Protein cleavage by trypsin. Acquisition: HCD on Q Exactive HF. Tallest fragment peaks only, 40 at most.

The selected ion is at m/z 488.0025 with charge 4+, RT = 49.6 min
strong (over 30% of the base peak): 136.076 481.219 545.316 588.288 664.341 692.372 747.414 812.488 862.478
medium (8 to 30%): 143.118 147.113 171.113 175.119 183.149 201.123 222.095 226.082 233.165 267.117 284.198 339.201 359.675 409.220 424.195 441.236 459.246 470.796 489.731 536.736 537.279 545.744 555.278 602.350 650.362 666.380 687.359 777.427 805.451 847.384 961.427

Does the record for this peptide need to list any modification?
The answer is no.

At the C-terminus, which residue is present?
Arginine [R].

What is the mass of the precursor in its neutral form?
It comes to 1947.981 Da, via (m/z − 1.00728) × 4.

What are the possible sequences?
RHFNYENQLPIQFSR (99%)

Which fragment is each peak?
  747.414 y(6)+
  136.076 imm. Y
  481.219 b(7)++
  537.279 y(4)+
  175.119 y(1)+
  847.384 b(6)+
  555.278 b(4)+
  424.195 b(6)++
  961.427 b(7)+
  409.220 y(3)+
  650.362 y(5)+
  359.675 b(5)++
  536.736 b(8)-NH3++
  441.236 b(3)+
  339.201 int QLP